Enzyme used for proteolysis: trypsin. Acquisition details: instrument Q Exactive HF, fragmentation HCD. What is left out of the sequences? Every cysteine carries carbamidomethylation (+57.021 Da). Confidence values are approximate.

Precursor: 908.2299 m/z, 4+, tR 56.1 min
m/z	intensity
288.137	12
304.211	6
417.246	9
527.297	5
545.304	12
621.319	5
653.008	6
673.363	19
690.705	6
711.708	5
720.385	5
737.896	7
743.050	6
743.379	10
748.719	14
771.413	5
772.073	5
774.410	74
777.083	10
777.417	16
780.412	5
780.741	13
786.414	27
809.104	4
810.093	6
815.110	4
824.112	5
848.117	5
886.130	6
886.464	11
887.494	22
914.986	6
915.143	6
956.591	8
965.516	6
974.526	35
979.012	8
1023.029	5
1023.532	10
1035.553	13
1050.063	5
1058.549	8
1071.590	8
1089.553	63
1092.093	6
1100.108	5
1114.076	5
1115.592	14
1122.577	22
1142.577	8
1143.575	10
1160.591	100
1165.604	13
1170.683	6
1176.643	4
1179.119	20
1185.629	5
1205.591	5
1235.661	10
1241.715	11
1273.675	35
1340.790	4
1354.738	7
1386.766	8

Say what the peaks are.
y3+ +LER = 417.246, y4+ +Q = 545.304, y5+ +Q = 673.363, y6+ +T = 774.410, y7+ +I = 887.494, y8+ +S = 974.526, y9+ +D = 1089.553, y10+ +A = 1160.591, y11+ +I = 1273.675, y12+ +L = 1386.766, y20+++ = 771.413, y21+++ +I = 809.104, b3+ +MGV = 288.137, b6+ +PVH = 621.319, b7+ +V = 720.385, b11+ = 1205.591, b13++ +IR = 737.896, b16++ +KPE = 914.986, b17++ +T = 965.516, b18++ +D = 1023.029, b19++ +A = 1058.549, b20++ +Q = 1122.577, b20+++ = 748.719, b21++ +L = 1179.119, b21+++ = 786.414, b22++ +I = 1235.661, b22+++ = 824.112, b24+++ +AD = 886.130, b25+++ +S = 915.143, y4-H2O+ = 527.297, y10-H2O+ = 1142.577, y10-NH3+ = 1143.575, b24+++ isotope = 886.464, b18++ isotope = 1023.532

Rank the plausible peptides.
MGVPVHVNIEEIRKPETDAQLIADSITQQLER
Confidence: 99%

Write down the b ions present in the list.
b3, b6, b7, b11, b13, b16, b17, b18, b19, b20, b21, b22, b24 and b25.

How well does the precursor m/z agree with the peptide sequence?
theoretical_mz=908.2294; error=+0.6 ppm.

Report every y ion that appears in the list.
y3, y4, y5, y6, y7, y8, y9, y10, y11, y12, y20 and y21.

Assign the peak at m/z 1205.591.
m/z 1205.591 corresponds to b11+, i.e. the first 11 residues (MGVPVHVNIEE), charge 1+.